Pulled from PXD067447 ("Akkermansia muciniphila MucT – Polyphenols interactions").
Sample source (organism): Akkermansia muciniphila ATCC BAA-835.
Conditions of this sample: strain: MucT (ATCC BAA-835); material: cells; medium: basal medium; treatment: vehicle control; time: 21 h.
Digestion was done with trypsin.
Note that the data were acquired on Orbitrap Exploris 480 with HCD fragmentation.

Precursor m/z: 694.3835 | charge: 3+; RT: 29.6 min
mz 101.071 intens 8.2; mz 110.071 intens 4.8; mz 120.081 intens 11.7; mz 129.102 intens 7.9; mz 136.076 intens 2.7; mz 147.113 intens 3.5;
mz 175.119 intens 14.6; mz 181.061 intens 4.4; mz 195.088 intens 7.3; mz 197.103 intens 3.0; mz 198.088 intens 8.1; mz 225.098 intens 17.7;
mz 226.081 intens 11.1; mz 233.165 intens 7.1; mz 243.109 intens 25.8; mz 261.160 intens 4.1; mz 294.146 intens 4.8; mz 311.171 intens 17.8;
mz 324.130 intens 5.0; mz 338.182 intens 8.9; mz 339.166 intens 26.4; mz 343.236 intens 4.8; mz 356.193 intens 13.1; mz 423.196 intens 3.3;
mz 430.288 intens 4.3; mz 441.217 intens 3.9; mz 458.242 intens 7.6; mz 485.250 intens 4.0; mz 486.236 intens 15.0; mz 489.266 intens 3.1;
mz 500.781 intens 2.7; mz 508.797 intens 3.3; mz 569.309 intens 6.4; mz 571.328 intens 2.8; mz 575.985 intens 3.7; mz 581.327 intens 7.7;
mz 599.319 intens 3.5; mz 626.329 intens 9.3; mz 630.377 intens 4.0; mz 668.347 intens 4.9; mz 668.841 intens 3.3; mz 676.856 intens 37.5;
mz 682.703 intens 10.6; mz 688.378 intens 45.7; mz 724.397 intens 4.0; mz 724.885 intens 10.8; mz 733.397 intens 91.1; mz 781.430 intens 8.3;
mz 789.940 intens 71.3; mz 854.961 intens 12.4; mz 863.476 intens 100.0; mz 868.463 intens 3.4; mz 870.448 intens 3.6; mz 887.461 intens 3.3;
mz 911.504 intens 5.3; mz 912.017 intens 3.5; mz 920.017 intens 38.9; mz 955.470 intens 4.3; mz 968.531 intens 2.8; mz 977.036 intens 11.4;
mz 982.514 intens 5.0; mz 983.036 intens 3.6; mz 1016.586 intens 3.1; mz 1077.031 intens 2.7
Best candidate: QNIFILTNHLQEAEVRR (confidence 99%)
Modified residues: none; Formula: C91H149N29O27; Intensity explained: 82%; Backbone bonds with an ion: 12 of 16; Protein's organism: Akkermansia muciniphila; Observed mass: 2080.129 Da; Stretches of unproven order: Q11-E14, V15-R16
What each peak is:
- a1, 101.071
- imm H, 110.071
- imm F, 120.081
- y1, 175.119
- b2-H2O, 225.098
- b2-NH3, 226.081
- internal IF-CO, 233.165
- b2, 243.109
- internal IF, 261.160
- b3-H2O, 338.182
- b3-NH3, 339.166
- b3, 356.193
- y3, 430.288
- b4-H2O, 485.250
- b4-NH3, 486.236
- y8++, 500.781
- y9++, 569.309
- y14+++, 575.985
- b5-NH3, 599.319
- y10++, 626.329
- y11-NH3++, 668.347
- y11++, 676.856
- precursor-H2O+++, 688.378
- y12-H2O++, 724.397
- y12-NH3++, 724.885
- y12++, 733.397
- y13-NH3++, 781.430
- y13++, 789.940
- y14-NH3++, 854.961
- y14++, 863.476
- y7-NH3, 870.448
- y7, 887.461
- y15-NH3++, 911.504
- y15++, 920.017
- y16-NH3++, 968.531
- y16++, 977.036